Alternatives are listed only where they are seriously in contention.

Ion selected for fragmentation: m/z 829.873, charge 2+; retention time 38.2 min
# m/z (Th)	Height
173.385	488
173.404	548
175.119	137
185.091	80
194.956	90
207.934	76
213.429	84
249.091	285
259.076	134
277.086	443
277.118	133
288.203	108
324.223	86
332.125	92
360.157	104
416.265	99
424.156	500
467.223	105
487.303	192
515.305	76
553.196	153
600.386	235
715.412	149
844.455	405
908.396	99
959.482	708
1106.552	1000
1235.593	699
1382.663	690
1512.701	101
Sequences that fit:
#1 M[+15.9949]EFEFDEDLAQLR (confidence 0.99)
PTMs: oxidation on M1
Bonds covered: 11 of 12
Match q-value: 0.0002
Neutral mass: 1657.731 Da
Explained peaks: 175.119 y1, 288.203 y2, 416.265 y3, 487.303 y4, 600.386 y5, 715.412 y6, 844.455 y7, 959.482 y8, 1106.552 y9, 1235.593 y10, 1382.663 y11, 277.086 b2, 424.156 b3, 553.196 b4, 259.076 b2-H2O, 360.157 b3-CH4SO, 249.091 a2, 277.118 internal EF

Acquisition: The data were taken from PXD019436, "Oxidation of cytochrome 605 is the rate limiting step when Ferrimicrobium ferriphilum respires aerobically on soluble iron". Material from Ferrimicrobium acidiphilum DSM 19497 was analysed. Recorded for this sample: run type: fraction series; strain: DSM 19497; material: cells; fraction: basic reverse phase fraction 07. Cleavage enzyme: trypsin. Fragmentation: HCD; instrument: Orbitrap Fusion.